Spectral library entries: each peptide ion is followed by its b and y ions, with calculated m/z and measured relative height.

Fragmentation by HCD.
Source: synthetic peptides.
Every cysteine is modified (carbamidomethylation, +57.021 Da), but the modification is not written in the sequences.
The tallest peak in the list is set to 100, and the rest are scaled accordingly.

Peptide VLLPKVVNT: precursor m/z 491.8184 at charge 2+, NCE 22
120.0655 / 7 [y1]
213.1598 / 100 [b2]
234.1084 / 6 [y2]
326.2438 / 30 [b3]
329.2001 / 5 [y6^2]
385.7422 / 28 [y7^2]
432.2893 / 2 [b8^2]
560.3402 / 2 [y5]
650.4600 / 2 [b6]
657.3930 / 91 [y6]
749.5284 / 6 [b7]
770.4771 / 50 [y7]
863.5713 / 5 [b8]
883.5612 / 5 [y8]

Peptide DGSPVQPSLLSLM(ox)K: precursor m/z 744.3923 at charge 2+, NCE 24
147.1128 / 2 [y1]
173.0557 / 2 [b2]
260.0877 / 6 [b3]
294.1482 / 3 [y2]
357.1405 / 4 [b4]
407.2323 / 2 [y3]
456.2089 / 14 [b5]
494.2643 / 10 [y4]
516.7916 / 4 [y9^2]
584.2675 / 25 [b6]
607.3484 / 5 [y5]
614.8521 / 100 [y11^2]
658.3682 / 9 [y12^2]
720.4324 / 1 [y6]
807.4645 / 2 [y7]
881.4363 / 1 [b9]
904.5172 / 83 [y8]
994.5204 / 2 [b10]
1032.5758 / 16 [y9]
1131.6442 / 3 [y10]
1228.6970 / 6 [y11]

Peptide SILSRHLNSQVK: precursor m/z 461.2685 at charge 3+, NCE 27
147.1128 / 3 [y1]
201.1234 / 9 [b2]
246.1812 / 2 [y2]
347.7034 / 1 [b6^2]
413.2325 / 1 [y7^2]
461.2718 / 36 [y4]
491.2831 / 1 [y8^2]
504.7829 / 1 [b9^2]
534.7991 / 18 [y9^2]
568.8122 / 4 [b10^2]
575.3148 / 4 [y5]
591.3411 / 100 [y10^2]
618.3464 / 1 [b11^2]
647.8831 / 3 [y11^2]
688.3988 / 1 [y6]
694.3995 / 2 [b6]

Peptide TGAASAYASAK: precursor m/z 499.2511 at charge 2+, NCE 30
147.1128 / 4 [y1]
159.0764 / 97 [b2]
218.1499 / 6 [y2]
230.1135 / 85 [b3]
301.1506 / 16 [b4]
305.1819 / 15 [y3]
349.1794 / 2 [y7^2]
376.2191 / 12 [y4]
384.6980 / 2 [y8^2]
388.1827 / 3 [b5]
539.2824 / 24 [y5]
610.3195 / 33 [y6]
697.3515 / 100 [y7]
768.3887 / 79 [y8]
839.4258 / 40 [y9]
896.4472 / 26 [y10]

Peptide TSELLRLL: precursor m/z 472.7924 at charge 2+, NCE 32
132.1019 / 14 [y1]
189.0870 / 38 [b2]
245.1860 / 7 [y2]
318.1296 / 10 [b3]
350.7030 / 3 [b6^2]
401.2871 / 24 [y3]
431.2137 / 3 [b4]
514.3712 / 59 [y4]
627.4552 / 83 [y5]
700.3988 / 8 [b6]
756.4978 / 100 [y6]
813.4828 / 3 [b7]
843.5298 / 37 [y7]

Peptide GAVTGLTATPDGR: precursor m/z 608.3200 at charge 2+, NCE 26
129.0659 / 2 [b2]
175.1190 / 1 [y1]
228.1343 / 22 [b3]
232.1404 / 14 [y2]
329.1819 / 27 [b4]
347.1674 / 3 [y3]
386.2034 / 12 [b5]
415.7220 / 1 [y8^2]
444.2201 / 43 [y4]
494.7565 / 11 [y10^2]
499.2875 / 22 [b6]
544.2908 / 5 [y11^2]
545.2678 / 42 [y5]
600.3351 / 12 [b7]
616.3049 / 56 [y6]
671.3723 / 5 [b8]
717.3526 / 100 [y7]
772.4199 / 6 [b9]
830.4366 / 24 [y8]
887.4581 / 55 [y9]
988.5058 / 37 [y10]

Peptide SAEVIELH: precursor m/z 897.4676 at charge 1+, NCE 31
156.0768 / 100 [y1]
159.0764 / 15 [b2]
269.1608 / 59 [y2]
288.1190 / 83 [b3]
387.1874 / 100 [b4]
398.2034 / 49 [y3]
500.2715 / 48 [b5]
511.2875 / 34 [y4]
610.3559 / 12 [y5]
629.3141 / 58 [b6]
739.3985 / 6 [y6]
742.3981 / 10 [b7]

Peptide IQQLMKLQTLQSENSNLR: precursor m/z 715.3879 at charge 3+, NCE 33
175.1190 / 33 [y1]
242.1499 / 78 [b2]
370.2085 / 28 [b3]
483.2926 / 11 [b4]
489.2780 / 17 [y4]
603.3209 / 33 [y5]
732.3635 / 28 [y6]
742.4280 / 6 [b6]
765.9153 / 17 [y13^2]
819.3955 / 100 [y7]
831.4356 / 17 [y14^2]
855.5121 / 6 [b7]
887.9777 / 6 [y15^2]
947.4541 / 78 [y8]
952.0069 / 17 [y16^2]
1060.5382 / 28 [y9]
1084.6183 / 11 [b9]
1161.5858 / 33 [y10]
1289.6444 / 22 [y11]
1402.7285 / 17 [y12]

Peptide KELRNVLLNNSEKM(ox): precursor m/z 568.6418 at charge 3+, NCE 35
166.0532 / 100 [y1]
258.1448 / 12 [b2]
294.1482 / 74 [y2]
321.1901 / 14 [b5^2]
370.7243 / 64 [b6^2]
371.2289 / 24 [b3]
423.1908 / 14 [y3]
426.2000 / 2 [y7^2]
427.2664 / 76 [b7^2]
483.8084 / 19 [b8^2]
510.2228 / 24 [y4]
527.3300 / 5 [b4]
540.8298 / 12 [b9^2]
597.8513 / 7 [b10^2]
624.2657 / 19 [y5]
641.3729 / 12 [b5]
705.8886 / 5 [b12^2]
723.8903 / 7 [y12^2]
738.3087 / 31 [y6]
740.4413 / 24 [b6]
769.9361 / 2 [b13^2]
788.4116 / 14 [y13^2]
851.3928 / 17 [y7]
853.5254 / 29 [b7]
966.6095 / 10 [b8]
1080.6523 / 5 [b9]

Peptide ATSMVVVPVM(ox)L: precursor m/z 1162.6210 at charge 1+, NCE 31
279.1373 / 49 [y2]
378.2057 / 9 [y3]
391.1646 / 8 [b4]
475.2585 / 100 [y4]
490.2330 / 38 [b5]
574.3269 / 21 [y5]
589.3014 / 33 [b6]
688.3698 / 4 [b7]

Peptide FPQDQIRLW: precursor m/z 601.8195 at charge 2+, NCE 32
205.0972 / 5 [y1]
245.1284 / 7 [b2]
318.1812 / 3 [y2]
373.1870 / 3 [b3]
443.2325 / 4 [b7^2]
474.2823 / 13 [y3]
479.7589 / 2 [y7^2]
488.2140 / 3 [b4]
499.7745 / 2 [b8^2]
528.2853 / 100 [y8^2]
587.3664 / 10 [y4]
616.2725 / 1 [b5]
715.4250 / 18 [y5]
830.4519 / 45 [y6]
885.4577 / 2 [b7]
958.5105 / 46 [y7]
1055.5632 / 11 [y8]

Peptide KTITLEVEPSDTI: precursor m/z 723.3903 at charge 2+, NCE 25
132.1019 / 9 [y1]
230.1499 / 2 [b2]
233.1496 / 39 [y2]
343.2340 / 6 [b3]
348.1765 / 4 [y3]
435.2086 / 2 [y4]
444.2816 / 5 [b4]
457.7633 / 2 [b8^2]
506.2897 / 2 [b9^2]
532.2613 / 98 [y5]
549.8057 / 1 [b10^2]
557.3657 / 22 [b5]
607.3192 / 10 [b11^2]
657.8430 / 44 [b12^2]
661.3039 / 21 [y6]
686.4083 / 17 [b6]
760.3723 / 4 [y7]
785.4767 / 43 [b7]
889.4149 / 5 [y8]
914.5193 / 100 [b8]
1002.4990 / 3 [y9]
1011.5721 / 2 [b9]
1098.6041 / 11 [b10]
1103.5466 / 3 [y10]
1213.6311 / 28 [b11]
1314.6787 / 10 [b12]